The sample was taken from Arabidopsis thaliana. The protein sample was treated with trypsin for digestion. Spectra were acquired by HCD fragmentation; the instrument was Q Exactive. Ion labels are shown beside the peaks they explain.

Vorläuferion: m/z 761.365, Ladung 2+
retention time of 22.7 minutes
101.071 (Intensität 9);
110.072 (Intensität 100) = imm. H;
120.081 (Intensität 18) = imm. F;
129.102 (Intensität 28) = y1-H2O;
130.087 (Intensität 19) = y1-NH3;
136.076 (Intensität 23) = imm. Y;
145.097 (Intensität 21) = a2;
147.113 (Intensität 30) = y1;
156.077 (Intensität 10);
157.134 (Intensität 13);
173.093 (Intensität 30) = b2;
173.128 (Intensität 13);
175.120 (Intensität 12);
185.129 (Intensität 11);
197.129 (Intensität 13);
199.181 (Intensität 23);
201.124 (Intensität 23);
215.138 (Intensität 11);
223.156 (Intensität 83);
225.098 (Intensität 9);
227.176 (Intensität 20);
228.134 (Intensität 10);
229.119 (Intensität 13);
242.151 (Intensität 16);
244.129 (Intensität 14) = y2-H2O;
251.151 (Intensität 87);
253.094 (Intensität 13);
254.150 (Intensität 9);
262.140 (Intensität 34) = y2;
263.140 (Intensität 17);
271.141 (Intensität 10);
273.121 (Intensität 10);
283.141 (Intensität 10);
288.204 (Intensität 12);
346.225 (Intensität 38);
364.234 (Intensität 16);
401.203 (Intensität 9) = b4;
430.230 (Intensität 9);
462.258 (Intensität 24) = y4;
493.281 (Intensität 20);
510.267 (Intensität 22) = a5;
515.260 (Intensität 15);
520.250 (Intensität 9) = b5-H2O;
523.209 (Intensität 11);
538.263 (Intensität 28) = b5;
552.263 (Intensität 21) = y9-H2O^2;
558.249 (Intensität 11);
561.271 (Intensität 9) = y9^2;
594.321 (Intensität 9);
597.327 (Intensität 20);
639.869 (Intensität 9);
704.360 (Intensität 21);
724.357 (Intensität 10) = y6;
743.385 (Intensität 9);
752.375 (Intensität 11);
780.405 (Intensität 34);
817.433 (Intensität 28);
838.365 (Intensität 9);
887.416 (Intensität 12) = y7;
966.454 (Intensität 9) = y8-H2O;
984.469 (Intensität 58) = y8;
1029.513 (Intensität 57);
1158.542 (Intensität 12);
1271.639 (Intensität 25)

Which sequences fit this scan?
TALDHPYFDSLDK 0.99